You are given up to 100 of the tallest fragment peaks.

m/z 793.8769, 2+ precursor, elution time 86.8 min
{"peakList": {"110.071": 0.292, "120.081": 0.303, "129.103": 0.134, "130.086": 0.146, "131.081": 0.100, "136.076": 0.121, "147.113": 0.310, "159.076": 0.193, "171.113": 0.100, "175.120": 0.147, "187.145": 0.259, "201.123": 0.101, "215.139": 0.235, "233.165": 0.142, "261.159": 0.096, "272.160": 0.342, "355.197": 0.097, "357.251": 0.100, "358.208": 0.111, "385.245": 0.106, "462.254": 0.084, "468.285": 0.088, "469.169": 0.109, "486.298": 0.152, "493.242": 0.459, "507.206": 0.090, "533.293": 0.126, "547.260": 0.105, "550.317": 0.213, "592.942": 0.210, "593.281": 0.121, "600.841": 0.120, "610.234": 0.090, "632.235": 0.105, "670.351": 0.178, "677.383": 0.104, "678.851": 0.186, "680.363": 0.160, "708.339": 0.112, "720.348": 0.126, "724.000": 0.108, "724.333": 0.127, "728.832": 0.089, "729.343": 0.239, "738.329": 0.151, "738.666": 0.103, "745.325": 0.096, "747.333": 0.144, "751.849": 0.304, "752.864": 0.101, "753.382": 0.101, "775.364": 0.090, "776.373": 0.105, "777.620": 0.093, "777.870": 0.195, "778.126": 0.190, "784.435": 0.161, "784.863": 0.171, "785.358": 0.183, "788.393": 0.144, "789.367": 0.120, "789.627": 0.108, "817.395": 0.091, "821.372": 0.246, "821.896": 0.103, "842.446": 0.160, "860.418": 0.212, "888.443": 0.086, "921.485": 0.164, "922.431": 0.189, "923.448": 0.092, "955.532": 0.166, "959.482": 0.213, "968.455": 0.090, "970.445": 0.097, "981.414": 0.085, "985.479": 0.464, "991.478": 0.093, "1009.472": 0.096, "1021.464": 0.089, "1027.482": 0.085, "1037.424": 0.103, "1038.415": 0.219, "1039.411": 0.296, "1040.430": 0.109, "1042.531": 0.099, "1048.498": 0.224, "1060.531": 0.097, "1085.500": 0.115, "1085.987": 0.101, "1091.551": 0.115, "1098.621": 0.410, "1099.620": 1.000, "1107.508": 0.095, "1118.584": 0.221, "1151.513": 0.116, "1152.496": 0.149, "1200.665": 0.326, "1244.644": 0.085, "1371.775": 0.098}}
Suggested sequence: DDTHYLLYIYDR
Confidence: 99%
Modifications: none
Share of listed intensity explained: 15%
Cleavages seen: 7 of 11
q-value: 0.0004
Observed mass: 1585.739 Da
Residues the ladder does not order: T3-H4, I9-D11
Interpreted peaks: y1 at 175.12 | y5 at 729.34 | y6 at 842.45 | y7 at 955.53 | y8 at 1118.58 | y10++ at 678.85 | b4 at 469.17 | b5 at 632.24 | b6 at 745.33 | b8 at 1021.46 | y10-NH3++ at 670.35 | precursor-H2O++ at 784.86 | precursor-NH3++ at 785.36 | immonium H at 110.07 | immonium Y at 136.08

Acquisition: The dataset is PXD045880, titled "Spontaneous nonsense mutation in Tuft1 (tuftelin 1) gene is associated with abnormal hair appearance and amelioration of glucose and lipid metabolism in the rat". Species sampled: Rattus norvegicus. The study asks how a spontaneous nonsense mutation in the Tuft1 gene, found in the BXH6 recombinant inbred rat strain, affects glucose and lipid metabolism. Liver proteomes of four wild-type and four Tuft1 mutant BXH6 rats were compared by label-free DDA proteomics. Recorded for this sample: strain: BXH6 recombinant inbred; material: liver; genotype: wild type. The digesting enzyme was trypsin. Acquired on Orbitrap Exploris 480 with HCD.